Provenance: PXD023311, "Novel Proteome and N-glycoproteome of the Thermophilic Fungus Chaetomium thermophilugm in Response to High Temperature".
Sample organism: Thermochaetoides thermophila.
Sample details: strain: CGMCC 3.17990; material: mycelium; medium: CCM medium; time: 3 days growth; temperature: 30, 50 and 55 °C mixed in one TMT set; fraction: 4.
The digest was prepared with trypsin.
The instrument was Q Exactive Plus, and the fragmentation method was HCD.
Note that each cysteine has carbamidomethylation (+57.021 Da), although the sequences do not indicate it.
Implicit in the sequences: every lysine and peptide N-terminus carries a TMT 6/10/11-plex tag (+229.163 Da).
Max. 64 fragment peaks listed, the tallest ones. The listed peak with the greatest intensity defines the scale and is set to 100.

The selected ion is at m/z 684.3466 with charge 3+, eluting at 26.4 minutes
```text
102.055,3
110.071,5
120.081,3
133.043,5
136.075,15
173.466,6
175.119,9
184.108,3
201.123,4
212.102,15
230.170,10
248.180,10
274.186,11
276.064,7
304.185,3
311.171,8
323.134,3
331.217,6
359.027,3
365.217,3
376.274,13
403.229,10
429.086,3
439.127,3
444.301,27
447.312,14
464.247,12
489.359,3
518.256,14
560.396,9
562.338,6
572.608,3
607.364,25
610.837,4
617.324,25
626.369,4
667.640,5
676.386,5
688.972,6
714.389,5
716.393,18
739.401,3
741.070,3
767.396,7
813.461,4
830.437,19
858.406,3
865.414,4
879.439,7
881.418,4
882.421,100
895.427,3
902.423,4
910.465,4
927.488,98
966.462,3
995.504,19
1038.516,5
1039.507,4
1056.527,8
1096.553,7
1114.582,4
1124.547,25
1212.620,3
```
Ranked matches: {"TIYCDLEPNVVDEVR": "99%"}
Modified residues: only the fixed ones; Mass error: -3.1 ppm; Matched intensity: 76%; Observed mass: 2050.018 Da; Residues the ladder does not order: none
Peak assignments: b5 at 882.421, y8 at 927.488, b2 at 444.301, y5 at 617.324, b7 at 1124.547, b3 at 607.364, b6 at 995.504, y7 at 830.437, y6 at 716.393, internal PN at 212.102, Y immonium at 136.075, y4 at 518.256, y8++ at 464.247, y2 at 274.186, y3 at 403.229, intact tag at 230.170, y1 at 175.119, y9 at 1056.527, internal PNV at 311.171, b4 at 767.396, internal CD at 276.064, a7 at 1096.553, b1 at 331.217, y9-H2O at 1038.516, C(cam) immonium at 133.043, y8-NH3 at 910.465, y9-NH3 at 1039.507, a4 at 739.401, internal YCD at 439.127, E immonium at 102.055, internal PN-CO at 184.108